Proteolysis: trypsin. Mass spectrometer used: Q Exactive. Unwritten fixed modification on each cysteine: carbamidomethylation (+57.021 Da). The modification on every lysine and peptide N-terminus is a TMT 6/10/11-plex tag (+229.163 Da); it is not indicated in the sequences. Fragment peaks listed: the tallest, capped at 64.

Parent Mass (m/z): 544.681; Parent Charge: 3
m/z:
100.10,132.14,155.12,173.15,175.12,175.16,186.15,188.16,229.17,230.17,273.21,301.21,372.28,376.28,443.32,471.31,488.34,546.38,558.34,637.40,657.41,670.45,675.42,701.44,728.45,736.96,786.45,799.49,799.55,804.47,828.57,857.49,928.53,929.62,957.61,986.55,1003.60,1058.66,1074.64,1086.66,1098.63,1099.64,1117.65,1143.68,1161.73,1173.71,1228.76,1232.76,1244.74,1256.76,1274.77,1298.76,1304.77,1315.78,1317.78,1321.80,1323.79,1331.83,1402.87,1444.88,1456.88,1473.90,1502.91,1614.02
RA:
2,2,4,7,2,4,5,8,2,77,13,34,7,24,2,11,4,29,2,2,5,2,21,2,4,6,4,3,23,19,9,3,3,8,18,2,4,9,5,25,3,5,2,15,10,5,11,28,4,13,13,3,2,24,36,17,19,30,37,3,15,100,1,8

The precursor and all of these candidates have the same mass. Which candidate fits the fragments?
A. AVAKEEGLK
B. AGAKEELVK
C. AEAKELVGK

A, that is, AVAKEEGLK.

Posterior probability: 99%
Ions assigned: cleaved tag at 230.17, a1 at 273.21, b1 at 301.21, a2 at 372.28, y1 at 376.28, a3 at 443.32, b3 at 471.31, y3 at 546.38, internal AKE at 558.34, y4-H2O at 657.41, y4 at 675.42, y5-H2O at 786.45, y5 at 804.47, b4 at 828.57, a5 at 929.62, b5 at 957.61, a6 at 1058.66, b6 at 1086.66, b7 at 1143.68, y6 at 1161.73, a8 at 1228.76, y7 at 1232.76, b8 at 1256.76, y8 at 1331.83